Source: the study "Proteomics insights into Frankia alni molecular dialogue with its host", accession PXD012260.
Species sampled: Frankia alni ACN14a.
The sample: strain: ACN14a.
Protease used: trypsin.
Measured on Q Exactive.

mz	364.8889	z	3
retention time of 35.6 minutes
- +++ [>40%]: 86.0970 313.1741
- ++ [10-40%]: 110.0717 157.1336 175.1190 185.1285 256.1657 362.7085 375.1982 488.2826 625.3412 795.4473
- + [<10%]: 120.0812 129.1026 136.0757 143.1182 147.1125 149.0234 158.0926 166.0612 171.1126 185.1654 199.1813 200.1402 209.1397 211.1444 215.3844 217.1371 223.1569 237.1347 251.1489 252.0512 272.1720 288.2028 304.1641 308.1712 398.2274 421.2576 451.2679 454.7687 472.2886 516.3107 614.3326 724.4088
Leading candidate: IALAVHLAER (prob. 99%)
Formula: C49H85N15O13
Monoisotopic mass: 1091.6451 Da
Matched intensity: 89%
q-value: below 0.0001
From protein: UDP-glucose 4-epimerase (UDP-galactose 4-epimerase) (FRAAL6008, Q0RD41)
Residues: 279-288
Taxon: Frankia alni
Annotated peaks: Imm-L/I = 86.0970, Imm-H = 110.0717, int(AV-CO) = 143.1182, a2 = 157.1336, y1-NH3 = 158.0926, int(AV) = 171.1126, y1 = 175.1190, b2 = 185.1285, int(VH-CO) = 209.1397, int(HL-CO) = 223.1569, int(VH) = 237.1347, int(HL) = 251.1489, int(ALA) = 256.1657, y2 = 304.1641, int(AVH) = 308.1712, y5++ = 313.1741, y6++ = 362.7085, y3 = 375.1982, y7++ = 398.2274, int(LAVH) = 421.2576, y8++ = 454.7687, y4 = 488.2826, y5 = 625.3412, y6 = 724.4088, y7 = 795.4473